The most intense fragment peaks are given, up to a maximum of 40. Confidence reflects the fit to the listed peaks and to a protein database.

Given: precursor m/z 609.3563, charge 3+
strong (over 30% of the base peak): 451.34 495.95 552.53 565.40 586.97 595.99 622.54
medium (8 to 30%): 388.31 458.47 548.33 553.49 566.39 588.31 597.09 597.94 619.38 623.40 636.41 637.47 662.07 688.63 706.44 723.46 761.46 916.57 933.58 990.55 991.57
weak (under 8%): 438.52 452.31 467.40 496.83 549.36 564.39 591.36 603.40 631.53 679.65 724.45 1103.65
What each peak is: 451.34 y1; 565.40 y2; 636.41 y3; 723.46 y4; 761.46 b4; 933.58 b6; 467.40 b6++; 990.55 b7; 495.95 b7++; 1103.65 b8; 552.53 b8++; 595.99 b9++; 688.63 b11++; 548.33 y2-NH3; 619.38 y3-NH3; 706.44 y4-NH3; 438.52 y6-H2O++; 458.47 b6-H2O++; 586.97 b9-H2O++; 622.54 b10-H2O++; 603.40 precursor-H2O+++; 452.31 y1 M+1; 549.36 y2-NH3 M+1; 566.39 y2 M+1; 637.47 y3 M+1; 724.45 y4 M+1; 991.57 b7 M+1
Rank 1: (tmtpro)-IEDVTAGLSANK(tmtpro) - 99%
Modifications: a TMTpro tag on the N-terminus and a TMTpro tag on K12; Molecular formula: C67[13C]14H138N16[15N]4O26; Calculated monoisotopic mass: 1825.0442 Da; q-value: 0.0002; From protein: Pleckstrin homology domain-containing family A member 7 (PLEKHA7, Q6IQ23); Location: 815-826; Taxon: Homo sapiens; Neutral mass: 1825.047 Da

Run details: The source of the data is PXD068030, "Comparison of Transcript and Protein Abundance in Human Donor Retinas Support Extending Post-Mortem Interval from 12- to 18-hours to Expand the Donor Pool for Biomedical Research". Taxon: Homo sapiens. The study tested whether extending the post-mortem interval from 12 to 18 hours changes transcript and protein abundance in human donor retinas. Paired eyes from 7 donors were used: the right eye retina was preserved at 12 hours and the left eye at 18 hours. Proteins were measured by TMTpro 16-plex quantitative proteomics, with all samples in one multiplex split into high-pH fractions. Protein digestion was performed with trypsin. Note that the data were acquired on Orbitrap Eclipse with CID fragmentation. Fragment tolerance: 0.5 m/z.